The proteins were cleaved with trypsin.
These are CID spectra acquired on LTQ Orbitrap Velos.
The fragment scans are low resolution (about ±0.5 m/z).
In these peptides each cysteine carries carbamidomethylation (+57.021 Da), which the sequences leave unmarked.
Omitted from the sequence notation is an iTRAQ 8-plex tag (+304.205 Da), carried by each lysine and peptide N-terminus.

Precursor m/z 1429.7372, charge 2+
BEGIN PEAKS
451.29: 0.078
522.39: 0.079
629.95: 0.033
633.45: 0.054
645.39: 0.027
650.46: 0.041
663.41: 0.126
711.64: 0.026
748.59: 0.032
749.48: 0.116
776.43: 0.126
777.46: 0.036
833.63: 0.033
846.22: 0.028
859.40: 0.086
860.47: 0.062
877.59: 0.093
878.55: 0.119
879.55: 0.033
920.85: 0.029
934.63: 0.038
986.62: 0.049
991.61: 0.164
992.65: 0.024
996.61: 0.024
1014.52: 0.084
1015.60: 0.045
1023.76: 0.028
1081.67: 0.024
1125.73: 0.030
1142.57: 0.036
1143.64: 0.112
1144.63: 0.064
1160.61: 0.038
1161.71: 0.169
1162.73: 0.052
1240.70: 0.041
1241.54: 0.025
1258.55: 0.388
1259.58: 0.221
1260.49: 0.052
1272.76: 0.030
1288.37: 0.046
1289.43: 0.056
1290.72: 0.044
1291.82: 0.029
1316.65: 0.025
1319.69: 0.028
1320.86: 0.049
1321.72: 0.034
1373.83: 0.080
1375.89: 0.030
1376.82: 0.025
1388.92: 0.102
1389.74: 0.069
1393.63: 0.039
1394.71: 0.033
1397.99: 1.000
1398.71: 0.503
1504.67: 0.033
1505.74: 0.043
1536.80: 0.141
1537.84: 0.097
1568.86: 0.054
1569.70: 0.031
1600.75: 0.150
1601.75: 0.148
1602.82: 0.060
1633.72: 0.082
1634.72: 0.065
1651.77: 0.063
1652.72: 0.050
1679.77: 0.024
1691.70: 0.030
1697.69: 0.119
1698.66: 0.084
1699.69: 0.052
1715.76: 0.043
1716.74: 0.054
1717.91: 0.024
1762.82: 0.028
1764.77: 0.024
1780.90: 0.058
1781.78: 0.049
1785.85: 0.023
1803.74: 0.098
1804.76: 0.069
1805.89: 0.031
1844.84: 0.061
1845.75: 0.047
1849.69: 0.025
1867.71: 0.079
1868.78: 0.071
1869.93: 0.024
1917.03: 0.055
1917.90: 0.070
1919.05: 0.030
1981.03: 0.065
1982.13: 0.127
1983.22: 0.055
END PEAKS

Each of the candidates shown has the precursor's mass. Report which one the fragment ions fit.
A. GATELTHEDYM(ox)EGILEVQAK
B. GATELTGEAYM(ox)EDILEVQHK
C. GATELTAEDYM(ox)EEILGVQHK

A, sequence GATELTHEDYM(ox)EGILEVQAK. Matched b and y ions by option: 24 for A, 8 for B and 9 for C.

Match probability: 99%
Fragment annotation:
| m/z | ion |
|---|---|
| 451.29 | y1 |
| 522.39 | y2 |
| 650.46 | y3 |
| 749.48 | y4 |
| 878.55 | y5 |
| 991.61 | y6 |
| 1161.71 | y8 |
| 1290.72 | y9 |
| 1600.75 | y11 |
| 1844.84 | y13 |
| 1982.13 | y14 |
| 663.41 | b4 |
| 776.43 | b5 |
| 877.59 | b6 |
| 1014.52 | b7 |
| 1143.64 | b8 |
| 1258.55 | b9 |
| 1568.86 | b11 |
| 1697.69 | b12 |
| 1981.03 | b15 |
| 633.45 | y3-NH3 |
| 1272.76 | y9-H2O |
| 645.39 | b4-H2O |
| 859.40 | b6-H2O |
| 996.61 | b7-H2O |
| 1125.73 | b8-H2O |
| 1240.70 | b9-H2O |
| 1679.77 | b12-H2O |
| 986.62 | a7 |
| 777.46 | b5 iso1 |
| 879.55 | y5 iso1 |
| 992.65 | y6 iso1 |
| 1015.60 | b7 iso1 |
| 1162.73 | y8 iso1 |
| 1241.54 | b9-H2O iso1 |
| 1259.58 | b9 iso1 |
| 1291.82 | y9 iso1 |
| 1569.70 | b11 iso1 |
| 1601.75 | y11 iso1 |
| 1698.66 | b12 iso1 |
| 1845.75 | y13 iso1 |
| 1983.22 | y14 iso1 |